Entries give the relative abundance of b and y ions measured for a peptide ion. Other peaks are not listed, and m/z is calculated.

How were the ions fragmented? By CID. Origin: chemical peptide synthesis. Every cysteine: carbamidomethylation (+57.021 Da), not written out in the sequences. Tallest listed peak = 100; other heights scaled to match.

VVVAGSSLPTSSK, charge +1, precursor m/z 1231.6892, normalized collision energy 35
422.225 2 y(4)
426.271 2 b(5)
513.303 1 b(6)
519.277 100 y(5)
632.361 13 y(6)
713.419 8 b(8)
719.393 13 y(7)
806.425 13 y(8)
863.447 30 y(9)
934.484 34 y(10)
998.552 3 b(11)
1033.552 31 y(11)
1085.584 46 b(12)
1132.621 2 y(12)

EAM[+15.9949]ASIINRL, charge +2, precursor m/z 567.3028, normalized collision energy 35
288.203 11 y(2)
348.122 6 b(3)
402.246 65 y(3)
419.159 5 b(4)
467.263 18 y(8)^2+
501.755 37 b(9)^2+
502.781 8 y(9)^2+
506.192 6 b(5)
515.330 100 y(4)
619.276 10 b(6)
628.414 35 y(5)
715.446 38 y(6)
732.360 7 b(7)
786.483 24 y(7)
846.403 2 b(8)
933.519 3 y(8)

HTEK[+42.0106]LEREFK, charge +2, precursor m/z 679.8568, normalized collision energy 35
239.114 15 b(2)
294.181 33 y(2)
354.687 2 y(5)^2+
368.156 4 b(3)
390.698 5 b(6)^2+
411.229 1 y(6)^2+
423.224 4 y(3)
468.749 4 b(7)^2+
496.282 1 y(7)^2+
533.270 41 b(8)^2+
538.262 12 b(4)
560.803 3 y(8)^2+
579.325 41 y(4)
606.804 100 b(9)^2+
611.327 53 y(9)^2+
651.346 26 b(5)
708.367 9 y(5)
780.389 24 b(6)
821.452 14 y(6)
936.490 7 b(7)
991.557 20 y(7)
1065.532 53 b(8)
1120.600 25 y(8)
1212.601 14 b(9)
1221.647 12 y(9)

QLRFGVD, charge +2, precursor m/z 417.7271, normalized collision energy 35
134.045 100 y(1)
233.113 14 y(2)
242.150 14 b(2)
290.135 7 y(3)
351.208 61 b(6)^2+
398.251 25 b(3)
437.203 29 y(4)
545.319 4 b(4)
593.304 43 y(5)
602.341 11 b(5)
701.409 50 b(6)
706.388 4 y(6)

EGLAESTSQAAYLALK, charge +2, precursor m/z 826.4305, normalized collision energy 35
260.197 4 y(2)
300.155 3 b(3)
331.234 11 y(3)
371.193 4 b(4)
444.318 17 y(4)
482.777 16 y(9)^2+
500.235 8 b(5)
576.817 3 y(11)^2+
587.267 7 b(6)
607.381 28 y(5)
641.338 4 y(12)^2+
676.856 13 y(13)^2+
678.419 27 y(6)
688.315 4 b(7)
733.398 6 y(14)^2+
749.456 44 y(7)
761.909 2 y(15)^2+
775.347 10 b(8)
877.514 49 y(8)
903.405 8 b(9)
964.546 59 y(9)
974.443 7 b(10)
1045.480 10 b(11)
1065.594 46 y(10)
1152.626 100 y(11)
1208.543 9 b(12)
1281.668 41 y(12)
1321.627 10 b(13)
1352.706 15 y(13)
1392.664 9 b(14)
1505.748 7 b(15)

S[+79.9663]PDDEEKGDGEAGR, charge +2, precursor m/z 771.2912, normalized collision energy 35
232.140 1 y(2)
303.178 5 y(3)
459.717 1 y(9)^2+
489.242 18 y(5)
495.112 2 b(4)
524.239 4 y(10)^2+
581.752 26 y(11)^2+
604.269 2 y(6)
639.266 67 y(12)^2+
655.725 3 b(12)^2+
661.290 13 y(7)
687.792 100 y(13)^2+
753.197 14 b(6)
789.385 7 y(8)
881.292 1 b(7)
918.428 4 y(9)
1047.470 5 y(10)
1053.341 5 b(9)
1162.497 6 y(11)
1239.405 2 b(11)

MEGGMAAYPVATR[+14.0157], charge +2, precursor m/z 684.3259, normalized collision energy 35
261.090 5 b(2)
290.182 2 y(2)
318.112 4 b(3)
361.219 6 y(3)
375.133 4 b(4)
460.288 2 y(4)
506.174 15 b(5)
525.774 1 y(10)^2+
554.284 7 y(11)^2+
557.341 98 y(5)
577.211 24 b(6)
618.806 15 y(12)^2+
648.248 45 b(7)
720.404 100 y(6)
791.441 74 y(7)
811.311 44 b(8)
862.478 73 y(8)
908.364 1 b(9)
993.519 10 y(9)
1007.432 5 b(10)
1050.540 5 y(10)
1078.470 2 b(11)
1107.562 25 y(11)
1179.517 3 b(12)

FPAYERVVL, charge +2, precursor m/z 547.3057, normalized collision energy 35
231.170 4 y(2)
245.128 13 b(2)
316.166 7 b(3)
382.690 1 b(6)^2+
432.224 10 b(7)^2+
473.771 100 y(8)^2+
479.229 4 b(4)
481.758 72 b(8)^2+
486.340 5 y(4)
608.271 2 b(5)
615.382 17 y(5)
764.373 2 b(6)
778.446 23 y(6)
849.483 47 y(7)
863.441 10 b(7)
946.536 6 y(8)
962.509 6 b(8)

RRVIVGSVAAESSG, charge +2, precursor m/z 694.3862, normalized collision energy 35
250.103 1 y(3)
313.210 3 b(2)
384.746 3 b(7)^2+
412.278 2 b(3)
434.280 6 b(8)^2+
469.798 16 b(9)^2+
505.317 15 b(10)^2+
521.220 2 y(6)
525.362 2 b(4)
569.838 100 b(11)^2+
613.354 15 b(12)^2+
616.336 1 y(13)^2+
624.430 3 b(5)
656.870 11 b(13)^2+
681.452 2 b(6)
867.552 3 b(8)
938.589 2 b(9)
1009.627 2 b(10)
1231.664 1 y(13)

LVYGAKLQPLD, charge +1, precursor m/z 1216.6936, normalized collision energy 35
504.282 6 b(5)
632.377 9 b(6)
713.419 5 y(6)
745.461 31 b(7)
784.456 1 y(7)
841.478 4 y(8)
873.519 100 b(8)
970.572 3 b(9)
1004.541 9 y(9)
1083.656 23 b(10)

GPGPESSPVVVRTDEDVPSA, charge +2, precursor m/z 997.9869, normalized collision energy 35
373.208 9 y(4)
438.198 7 b(5)
525.230 3 b(6)
594.299 9 y(11)^2+
612.262 4 b(7)
617.278 4 y(6)
643.833 2 y(12)^2+
689.852 2 b(14)^2+
735.875 2 y(14)^2+
754.373 8 b(15)^2+
779.391 3 y(15)^2+
808.384 6 b(9)
811.886 61 b(16)^2+
833.352 3 y(8)
843.913 14 y(16)^2+
861.421 100 b(17)^2+
892.439 10 y(17)^2+
907.452 11 b(10)
909.947 22 b(18)^2+
920.950 12 y(18)^2+
953.463 23 b(19)^2+
969.476 11 y(19)^2+
989.453 15 y(9)
1006.520 3 b(11)
1088.522 15 y(10)
1162.621 7 b(12)
1187.590 12 y(11)
1263.669 3 b(13)
1378.696 17 b(14)
1383.711 48 y(13)
1470.743 15 y(14)
1507.739 6 b(15)
1557.776 8 y(15)
1622.766 17 b(16)
1686.818 2 y(16)
1721.834 82 b(17)
1783.871 2 y(17)

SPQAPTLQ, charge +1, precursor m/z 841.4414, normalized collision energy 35
260.160 4 y(2)
313.151 2 b(3)
384.188 9 b(4)
458.261 100 y(4)
481.241 2 b(5)
529.298 27 y(5)
582.288 7 b(6)
657.357 7 y(6)
695.372 76 b(7)
754.409 3 y(7)

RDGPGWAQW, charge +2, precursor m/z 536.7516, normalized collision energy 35
205.097 34 y(1)
272.135 6 b(2)
329.157 6 b(3)
333.156 17 y(2)
335.159 2 b(6)^2+
370.677 11 b(7)^2+
404.193 30 y(3)
426.210 11 b(4)
434.707 21 b(8)^2+
483.231 6 b(5)
590.272 2 y(4)
647.294 1 y(5)
669.310 74 b(6)
740.347 46 b(7)
744.346 6 y(6)
801.368 5 y(7)
868.406 100 b(8)

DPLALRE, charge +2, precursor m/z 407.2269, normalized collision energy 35
148.060 11 y(1)
213.087 15 b(2)
244.645 1 y(4)^2+
301.187 25 y(5)^2+
304.162 18 y(2)
326.171 53 b(3)
333.700 27 b(6)^2+
349.713 19 y(6)^2+
397.208 58 b(4)
417.246 88 y(3)
488.283 100 y(4)
510.292 13 b(5)
601.367 40 y(5)
666.393 18 b(6)